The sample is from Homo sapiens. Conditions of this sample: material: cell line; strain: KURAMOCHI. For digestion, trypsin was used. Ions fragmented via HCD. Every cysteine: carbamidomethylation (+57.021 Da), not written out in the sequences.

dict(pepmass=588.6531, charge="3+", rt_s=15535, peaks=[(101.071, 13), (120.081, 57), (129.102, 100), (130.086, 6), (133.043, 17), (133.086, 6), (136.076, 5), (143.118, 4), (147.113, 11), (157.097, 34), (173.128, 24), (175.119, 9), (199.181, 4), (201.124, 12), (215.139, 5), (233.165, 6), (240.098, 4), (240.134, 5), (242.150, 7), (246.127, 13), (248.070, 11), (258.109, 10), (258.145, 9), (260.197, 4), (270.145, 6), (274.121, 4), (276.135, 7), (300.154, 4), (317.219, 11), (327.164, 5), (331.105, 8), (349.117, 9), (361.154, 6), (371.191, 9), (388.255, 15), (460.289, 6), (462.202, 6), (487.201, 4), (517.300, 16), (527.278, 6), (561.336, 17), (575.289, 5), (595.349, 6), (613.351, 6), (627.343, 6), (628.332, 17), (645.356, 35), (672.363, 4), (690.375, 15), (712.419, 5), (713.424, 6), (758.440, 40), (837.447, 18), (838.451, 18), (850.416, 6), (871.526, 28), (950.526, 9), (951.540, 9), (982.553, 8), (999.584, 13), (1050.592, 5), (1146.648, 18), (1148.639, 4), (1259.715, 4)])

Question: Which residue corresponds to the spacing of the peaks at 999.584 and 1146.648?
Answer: The spacing of 147.064 matches phenylalanine (F), whose residue mass is 147.068.

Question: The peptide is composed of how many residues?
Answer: It has 15 residues.

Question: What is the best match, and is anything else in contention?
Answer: (carb)-ITSCIFQLLQEAGIK (confident)

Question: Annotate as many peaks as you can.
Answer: 147.113 y1, 260.197 y2, 317.219 y3, 388.255 y4, 517.300 y5, 645.356 y6, 758.440 y7, 871.526 y8, 999.584 y9, 1146.648 y10, 157.097 b1, 258.145 b2, 130.086 y1-NH3, 627.343 y6-H2O, 628.332 y6-NH3, 982.553 y9-NH3, 240.134 b2-H2O, 327.164 b3-H2O, 487.201 b4-H2O, 129.102 a1, 240.098 int QE-H2O, 242.150 int QL, 246.127 int CI-CO, 248.070 int SC, 258.109 int QE, 274.121 int CI, 276.135 int FQ, 331.105 int TSC-H2O, 349.117 int TSC, 361.154 int SCI, 371.191 int LQE, 462.202 int TSCI, 101.071 immonium Q, 120.081 immonium F, 133.043 immonium C(cam)
Apparently also in the isolation window: TVLDLAVVLFETATLR (3+), giving 175.119 y1, 201.124 b2, 460.289 y4, 561.336 y5, 613.351 b6, 690.375 y6, 712.419 b7, 837.447 y7, 950.526 y8